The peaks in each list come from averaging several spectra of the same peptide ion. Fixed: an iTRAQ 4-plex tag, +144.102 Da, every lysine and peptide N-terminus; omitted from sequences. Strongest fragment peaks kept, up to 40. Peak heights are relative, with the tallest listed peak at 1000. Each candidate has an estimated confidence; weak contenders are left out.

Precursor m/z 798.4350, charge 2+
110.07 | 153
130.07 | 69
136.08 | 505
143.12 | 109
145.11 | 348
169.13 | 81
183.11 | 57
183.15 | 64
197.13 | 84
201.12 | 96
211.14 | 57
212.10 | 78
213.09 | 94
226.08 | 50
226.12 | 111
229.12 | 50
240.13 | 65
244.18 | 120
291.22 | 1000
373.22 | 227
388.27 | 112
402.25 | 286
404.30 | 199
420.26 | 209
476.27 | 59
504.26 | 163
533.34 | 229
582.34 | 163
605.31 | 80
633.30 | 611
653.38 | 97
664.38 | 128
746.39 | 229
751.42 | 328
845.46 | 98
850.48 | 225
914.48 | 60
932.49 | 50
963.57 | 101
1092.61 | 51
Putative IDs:
  VEMEIVSMLEK | 0.99
PTMs: only the fixed ones
Chemical formula: C64[13C]6H122N14[15N]2O21S2
Backbone bonds with an ion: 10 of 10
Peak identities:
145.11  tag ion
244.18  b1
291.22  y1
373.22  b2
402.25  y2-H2O
420.26  y2
476.27  a3
504.26  b3
533.34  y3
605.31  a4
633.30  b4
664.38  y4
746.39  b5
751.42  y5
845.46  b6
850.48  y6
914.48  b7-H2O
932.49  b7
963.57  y7
1092.61  y8

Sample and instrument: This sample is of Plasmodium falciparum origin. Fragmented using HCD.